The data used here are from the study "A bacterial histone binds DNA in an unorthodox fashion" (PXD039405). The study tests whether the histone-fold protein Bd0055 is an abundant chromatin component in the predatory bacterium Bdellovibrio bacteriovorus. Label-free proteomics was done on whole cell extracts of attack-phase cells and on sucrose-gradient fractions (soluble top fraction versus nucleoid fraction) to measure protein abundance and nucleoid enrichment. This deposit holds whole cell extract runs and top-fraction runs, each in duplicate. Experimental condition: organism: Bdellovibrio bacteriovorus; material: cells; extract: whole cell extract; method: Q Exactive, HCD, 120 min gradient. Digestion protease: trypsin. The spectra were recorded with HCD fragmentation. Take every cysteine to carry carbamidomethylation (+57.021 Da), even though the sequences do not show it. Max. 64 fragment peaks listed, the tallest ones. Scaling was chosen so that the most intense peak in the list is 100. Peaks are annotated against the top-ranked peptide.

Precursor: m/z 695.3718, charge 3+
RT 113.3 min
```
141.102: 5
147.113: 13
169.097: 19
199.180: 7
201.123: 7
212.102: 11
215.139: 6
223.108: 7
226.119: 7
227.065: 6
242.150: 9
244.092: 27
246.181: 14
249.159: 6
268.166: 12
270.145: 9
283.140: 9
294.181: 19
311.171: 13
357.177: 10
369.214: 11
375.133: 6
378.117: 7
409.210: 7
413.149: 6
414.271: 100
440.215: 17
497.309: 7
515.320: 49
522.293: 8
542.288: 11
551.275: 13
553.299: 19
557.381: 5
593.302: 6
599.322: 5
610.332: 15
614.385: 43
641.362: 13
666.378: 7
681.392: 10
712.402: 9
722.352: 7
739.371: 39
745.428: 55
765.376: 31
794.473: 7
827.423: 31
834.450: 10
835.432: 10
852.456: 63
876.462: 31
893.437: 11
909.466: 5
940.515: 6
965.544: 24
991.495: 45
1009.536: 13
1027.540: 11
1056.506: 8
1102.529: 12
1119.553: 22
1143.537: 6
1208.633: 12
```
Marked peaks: 141.10 [internal PA-CO], 147.11 [y1], 169.10 [internal PA], 201.12 [internal VT], 212.10 [internal PN], 242.15 [internal IQ], 244.09 [internal QD], 246.18 [y2], 249.16 [y5-H2O^2], 268.17 [internal PAV], 270.15 [internal TPA], 283.14 [b3-NH3], 311.17 [internal PNV], 357.18 [internal IQD], 369.21 [internal VTPA], 375.13 [internal QDM], 378.12 [internal DMM], 414.27 [y4], 440.22 [internal PNVE], 497.31 [y5-H2O], 515.32 [y5], 551.28 [y10-H2O^2], 553.30 [internal PNVEL], 593.30 [b6-NH3], 610.33 [b6], 614.39 [y6], 666.38 [internal PNVELI], 722.35 [b7-NH3], 739.37 [b7], 745.43 [y7], 834.45 [b8-H2O], 835.43 [b8-NH3], 852.46 [b8], 876.46 [y8], 965.54 [b9], 991.50 [y9], 1102.53 [y10-NH3], 1119.55 [y10], 1208.63 [b11]
Rank 1: GNKPNVELIQDMMVTPAVK
Match confidence: probable, 90%
Modified residues: none
Formula: C90H154N24O28S2
Calculated monoisotopic mass: 2083.0806 Da
Error: +6.2 ppm
Bonds covered: 12 of 18
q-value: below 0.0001
Species: Bdellovibrio bacteriovorus
Stretches of unproven order: G1-V6, P16-A17
Another precursor seems to contribute: KGGGEIVADLSYQAGDIDFK/3 at m/z 695.02, with 294.18 [y2], 409.21 [y3], 522.29 [y4], 641.36 [b7], 712.40 [b8], 765.38 [y7], 827.42 [b9], 893.44 [y8], 940.52 [b10], 1027.54 [b11], 1056.51 [y9], 1143.54 [y10]